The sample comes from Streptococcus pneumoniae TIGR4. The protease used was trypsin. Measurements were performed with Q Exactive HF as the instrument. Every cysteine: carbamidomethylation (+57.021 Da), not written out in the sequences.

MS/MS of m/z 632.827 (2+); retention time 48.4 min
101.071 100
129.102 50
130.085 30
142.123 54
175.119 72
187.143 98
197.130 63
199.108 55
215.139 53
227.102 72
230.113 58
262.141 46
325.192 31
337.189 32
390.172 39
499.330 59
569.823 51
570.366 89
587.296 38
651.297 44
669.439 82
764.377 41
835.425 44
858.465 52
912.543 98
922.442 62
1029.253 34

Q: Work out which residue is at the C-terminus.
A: K, lysine.

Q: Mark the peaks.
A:
* 262.141 = y2
* 651.297 = y5
* 764.377 = y6
* 835.425 = y7
* 922.442 = y8
* 215.139 = b2
* 129.102 = y1-H2O
* 130.085 = y1-NH3
* 197.130 = b2-H2O
* 325.192 = b3-H2O
* 187.143 = a2
* 101.071 = Imm-Q

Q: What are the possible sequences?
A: LTQSAIM[Oxidation]EIDK (near certain, 99%)

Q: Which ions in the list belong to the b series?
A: b2.

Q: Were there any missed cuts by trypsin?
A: No.

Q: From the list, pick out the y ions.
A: y2, y5, y6, y7 and y8.